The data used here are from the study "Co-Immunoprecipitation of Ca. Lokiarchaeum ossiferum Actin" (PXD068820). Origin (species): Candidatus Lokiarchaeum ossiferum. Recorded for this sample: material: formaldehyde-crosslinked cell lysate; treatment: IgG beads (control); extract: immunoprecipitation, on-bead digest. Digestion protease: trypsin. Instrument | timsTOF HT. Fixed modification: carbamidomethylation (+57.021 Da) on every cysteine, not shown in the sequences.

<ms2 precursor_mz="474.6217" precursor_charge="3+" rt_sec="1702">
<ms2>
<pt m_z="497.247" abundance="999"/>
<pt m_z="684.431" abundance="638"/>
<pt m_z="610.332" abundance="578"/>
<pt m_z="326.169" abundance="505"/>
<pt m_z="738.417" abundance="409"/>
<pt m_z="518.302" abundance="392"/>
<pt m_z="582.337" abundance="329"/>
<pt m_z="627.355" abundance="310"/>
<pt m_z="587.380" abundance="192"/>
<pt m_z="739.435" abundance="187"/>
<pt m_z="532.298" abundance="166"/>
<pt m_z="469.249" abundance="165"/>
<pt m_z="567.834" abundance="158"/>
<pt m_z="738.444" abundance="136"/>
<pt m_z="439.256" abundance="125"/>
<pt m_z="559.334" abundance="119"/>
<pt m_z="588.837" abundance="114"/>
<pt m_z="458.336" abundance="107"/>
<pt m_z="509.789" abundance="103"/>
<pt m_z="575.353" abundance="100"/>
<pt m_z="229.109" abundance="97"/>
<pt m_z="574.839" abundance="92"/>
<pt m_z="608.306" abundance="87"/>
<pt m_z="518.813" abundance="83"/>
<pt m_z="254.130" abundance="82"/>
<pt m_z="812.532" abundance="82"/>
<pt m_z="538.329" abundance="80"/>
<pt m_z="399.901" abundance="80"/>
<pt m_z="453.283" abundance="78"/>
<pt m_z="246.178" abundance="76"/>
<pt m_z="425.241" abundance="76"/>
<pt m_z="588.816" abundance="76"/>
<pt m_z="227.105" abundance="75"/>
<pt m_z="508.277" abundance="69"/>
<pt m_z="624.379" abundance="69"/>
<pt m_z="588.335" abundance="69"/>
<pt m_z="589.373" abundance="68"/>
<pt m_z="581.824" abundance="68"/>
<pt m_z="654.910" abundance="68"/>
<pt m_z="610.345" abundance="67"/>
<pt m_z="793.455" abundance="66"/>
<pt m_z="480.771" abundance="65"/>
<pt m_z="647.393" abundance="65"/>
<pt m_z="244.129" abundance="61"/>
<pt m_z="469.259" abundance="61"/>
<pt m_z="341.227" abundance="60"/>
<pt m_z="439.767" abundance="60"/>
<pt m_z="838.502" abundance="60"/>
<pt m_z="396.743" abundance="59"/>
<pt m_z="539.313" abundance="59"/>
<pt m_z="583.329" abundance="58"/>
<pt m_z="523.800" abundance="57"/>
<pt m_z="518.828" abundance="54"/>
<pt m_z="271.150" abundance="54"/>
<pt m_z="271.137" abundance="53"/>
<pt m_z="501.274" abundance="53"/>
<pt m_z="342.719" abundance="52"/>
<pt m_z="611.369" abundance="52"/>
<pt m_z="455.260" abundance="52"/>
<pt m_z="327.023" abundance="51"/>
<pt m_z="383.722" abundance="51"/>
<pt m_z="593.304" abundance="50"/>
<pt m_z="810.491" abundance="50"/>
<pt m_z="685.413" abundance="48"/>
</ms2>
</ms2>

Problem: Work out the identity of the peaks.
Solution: 227.105 internal PE, 246.178 y2, 271.150 b2, 326.169 internal PEV, 342.719 y6++, 439.256 internal PEVI, 458.336 y4, 469.249 a4, 497.247 b4, 518.828 y9-H2O++, 532.298 b9++, 567.834 y10-NH3++, 582.337 a5, 587.380 y5, 588.837 b10++, 593.304 b5-NH3, 610.332 b5, 684.431 y6, 738.417 b6, 812.532 y7

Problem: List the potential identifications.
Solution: NRPEIKPEVIVK (0.99)

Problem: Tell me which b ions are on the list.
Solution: b2, b4, b5, b6, b9 and b10.

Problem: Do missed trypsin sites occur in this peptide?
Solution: None.

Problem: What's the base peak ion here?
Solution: m/z: 497.247 | Ion: b4 | Description: the first 4 residues (NRPE), charge 1+